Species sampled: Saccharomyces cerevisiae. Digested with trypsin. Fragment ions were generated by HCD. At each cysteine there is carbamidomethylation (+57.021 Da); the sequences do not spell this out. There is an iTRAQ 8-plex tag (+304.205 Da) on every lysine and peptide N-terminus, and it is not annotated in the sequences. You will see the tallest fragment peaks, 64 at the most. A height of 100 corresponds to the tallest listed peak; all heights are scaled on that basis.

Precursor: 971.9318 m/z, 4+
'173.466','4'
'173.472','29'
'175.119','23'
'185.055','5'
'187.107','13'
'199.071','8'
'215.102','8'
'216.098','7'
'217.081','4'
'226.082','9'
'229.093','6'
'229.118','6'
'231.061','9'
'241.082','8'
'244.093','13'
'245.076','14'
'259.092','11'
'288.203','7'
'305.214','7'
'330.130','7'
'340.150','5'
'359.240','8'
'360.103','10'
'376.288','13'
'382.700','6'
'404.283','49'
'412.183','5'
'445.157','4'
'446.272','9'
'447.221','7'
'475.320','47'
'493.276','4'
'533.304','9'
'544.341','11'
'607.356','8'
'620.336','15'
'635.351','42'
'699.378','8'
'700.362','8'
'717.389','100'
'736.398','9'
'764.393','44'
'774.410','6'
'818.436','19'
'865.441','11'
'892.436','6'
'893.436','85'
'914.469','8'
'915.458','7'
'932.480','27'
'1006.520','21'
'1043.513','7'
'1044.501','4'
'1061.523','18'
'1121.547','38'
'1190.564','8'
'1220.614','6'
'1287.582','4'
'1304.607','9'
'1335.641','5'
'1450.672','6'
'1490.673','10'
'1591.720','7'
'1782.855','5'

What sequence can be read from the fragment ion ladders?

The neutral mass calculated from the precursor m/z 971.9318 and charge 4+ is 3883.698 Da.

Series: y; read from: C-terminus; start: water plus a proton (19.018):
y1 175.119: +156.101 = R
y2 288.203: +113.084 = L/I
y3 359.240: +71.037 = A
y4 446.272: +87.032 = S
y5 533.304: +87.032 = S
y6 620.336: +87.032 = S
y7 717.389: +97.053 = P
y8 818.436: +101.047 = T
y9 932.480: +114.044 = N
y10 1061.523: +129.043 = E
y11 1190.564: +129.041 = E
y12 1304.607: +114.043 = N
y? 1490.673: +186.066 = a gap, perhaps W, or A + D, or E + G
y? 1591.720: +101.047 = T
How far from the last y ion to MH+? 2292.99 = a gap of unknown composition

b ions: N-terminus first, starting mass one proton (1.007):
b1 404.283: +403.276 = V with the terminal +304.21
b2 475.320: +71.037 = A
b3 635.351: +160.031 = C(+57.02)
b4 764.393: +129.042 = E
b5 893.436: +129.043 = E
b6 1006.520: +113.084 = L/I
b7 1121.547: +115.027 = D
b8 1220.614: +99.067 = V
b9 1335.641: +115.027 = D
b10 1450.672: +115.031 = D

Across the two ladders, b 1450.672 to the complement of y 1591.720: 843.32 = a gap of unknown composition

These singly charged ions give only part of the sequence: VACEELDVDD[gap 843.32]T[gap 186.066]NEENTPSSSALR. Read L as L or I.

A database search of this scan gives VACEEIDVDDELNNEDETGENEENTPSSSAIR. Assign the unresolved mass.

ELNNEDE accounts for the 843.32 gap (calc. 843.325).
GE accounts for the 186.066 gap (calc. 186.064).
Whole peptide: calculated 3883.697 Da, measured 3883.698.

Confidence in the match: high
Identified fragments:
175.119,y(1)
187.107,int. DV-28
215.102,int. DV
216.098,int. NT
217.081,int. DE-28
226.082,int. NE-18
229.093,int. NN
229.118,int. ID
231.061,int. DD
241.082,int. EE-18
244.093,int. NE
245.076,int. DE
259.092,int. EE
288.203,y(2)
305.214,cleaved tag
330.130,int. DVD
359.240,y(3)
360.103,int. DDE
376.288,a(1)
404.283,b(1)
445.157,int. DVDD
446.272,y(4)
475.320,b(2)
533.304,y(5)
607.356,a(3)
620.336,y(6)
635.351,b(3)
699.378,y(7)-18
700.362,y(7)-17
717.389,y(7)
736.398,a(4)
764.393,b(4)
818.436,y(8)
865.441,a(5)
893.436,b(5)
914.469,y(9)-18
915.458,y(9)-17
932.480,y(9)
1006.520,b(6)
1043.513,y(10)-18
1044.501,y(10)-17
1061.523,y(10)
1121.547,b(7)
1190.564,y(11)
1220.614,b(8)
1287.582,y(12)-17
1304.607,y(12)
1335.641,b(9)
1450.672,b(10)
1490.673,y(14)
1591.720,y(15)